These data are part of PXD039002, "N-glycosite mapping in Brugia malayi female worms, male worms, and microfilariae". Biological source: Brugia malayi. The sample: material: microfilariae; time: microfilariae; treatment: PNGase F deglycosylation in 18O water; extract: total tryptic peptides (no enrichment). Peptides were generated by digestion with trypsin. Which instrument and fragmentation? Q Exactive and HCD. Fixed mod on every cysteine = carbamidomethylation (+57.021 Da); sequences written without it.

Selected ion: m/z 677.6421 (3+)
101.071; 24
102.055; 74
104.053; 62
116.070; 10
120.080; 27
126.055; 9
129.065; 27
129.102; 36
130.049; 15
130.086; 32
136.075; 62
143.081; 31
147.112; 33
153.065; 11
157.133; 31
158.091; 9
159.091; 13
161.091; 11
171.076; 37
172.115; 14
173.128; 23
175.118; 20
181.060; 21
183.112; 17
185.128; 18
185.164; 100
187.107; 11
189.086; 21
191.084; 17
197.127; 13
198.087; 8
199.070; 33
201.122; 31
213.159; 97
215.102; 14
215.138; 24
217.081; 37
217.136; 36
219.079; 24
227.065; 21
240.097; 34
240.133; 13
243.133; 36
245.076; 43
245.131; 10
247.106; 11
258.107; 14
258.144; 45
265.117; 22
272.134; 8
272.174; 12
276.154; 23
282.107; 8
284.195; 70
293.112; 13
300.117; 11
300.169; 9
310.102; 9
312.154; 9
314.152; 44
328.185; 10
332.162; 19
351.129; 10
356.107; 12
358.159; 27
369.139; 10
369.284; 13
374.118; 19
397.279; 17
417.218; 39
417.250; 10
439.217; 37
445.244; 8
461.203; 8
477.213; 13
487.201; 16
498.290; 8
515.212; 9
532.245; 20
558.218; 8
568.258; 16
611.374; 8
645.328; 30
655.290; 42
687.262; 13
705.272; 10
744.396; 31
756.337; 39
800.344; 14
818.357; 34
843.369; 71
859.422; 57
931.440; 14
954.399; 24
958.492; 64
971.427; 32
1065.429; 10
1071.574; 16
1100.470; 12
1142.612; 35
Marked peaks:
- 102.055: imm E
- 843.369: y7
- 104.053: imm M
- 136.075: imm Y
- 258.144: y2-H2O
- 314.152: b3-H2O
- 655.290: y5
- 756.337: y6
- 439.217: y3
- 129.102: y1-H2O
- 818.357: b7
- 147.112: y1
- 971.427: y8
- 130.086: y1-NH3
- 201.122: b2
- 358.159: internal IED
- 101.071: imm Q
- 954.399: y8-NH3
- 276.154: y2
- 173.128: a2
- 332.162: b3
- 374.118: internal EDE
- 183.112: b2-H2O
- 568.258: y4
- 487.201: internal IEDE
- 800.344: b7-H2O
- 931.440: b8
- 477.213: y8-H2O++
- 1100.470: y9
- 356.107: internal EDE-H2O
- 417.250: a4
- 445.244: b4
- 461.203: internal SMIE
Best hit: ISMIEDELEQSTSEYEK - firm, 99%
PTMs: none
Chemical formula: C85H135N19O36S
Theoretical neutral mass: 2029.9038 Da
Error: +0.3 ppm
Explained intensity: 39%
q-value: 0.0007
Stretches of unproven order: I1-S2, E5-E7
Probably co-isolated: LVAIVDVIDQNR (2+), giving y1 175.118, b2 213.159, b3 284.195, b4 397.279, y3 417.218, y4 532.245, b6 611.374, y5 645.328, y6 744.396, y7 859.422, y8 958.492, y9 1071.574, y10 1142.612